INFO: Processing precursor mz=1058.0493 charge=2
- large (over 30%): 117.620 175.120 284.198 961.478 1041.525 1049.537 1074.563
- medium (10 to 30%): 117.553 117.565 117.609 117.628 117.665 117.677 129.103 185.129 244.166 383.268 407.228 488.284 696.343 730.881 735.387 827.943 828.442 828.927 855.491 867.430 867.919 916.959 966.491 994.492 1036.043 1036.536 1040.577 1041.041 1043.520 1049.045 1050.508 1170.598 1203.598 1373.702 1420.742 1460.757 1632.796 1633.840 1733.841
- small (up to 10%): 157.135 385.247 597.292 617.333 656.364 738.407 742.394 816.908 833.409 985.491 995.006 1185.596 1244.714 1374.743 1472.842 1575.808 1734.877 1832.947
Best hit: YLVQELGRDPTPEEIAER - low
Precursor neutral mass: 2114.084 Da
Peak labels:
b9+	1074.563
y9+	1041.525
precursor-NH3++	1049.537
y1+	175.120
precursor-H2O++	1049.045
y4+	488.284
y5+	617.333

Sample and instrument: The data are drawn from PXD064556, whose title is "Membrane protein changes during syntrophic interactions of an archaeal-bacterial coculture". Organisms in this study: Nitratidesulfovibrio vulgaris str. Hildenborough and Methanococcus maripaludis S2. Recorded for this sample: material: whole cells; medium: CCMA medium, anaerobic, 37 °C; time: stationary phase. Proteins were digested with trypsin. Acquisition: HCD on Orbitrap Exploris 480.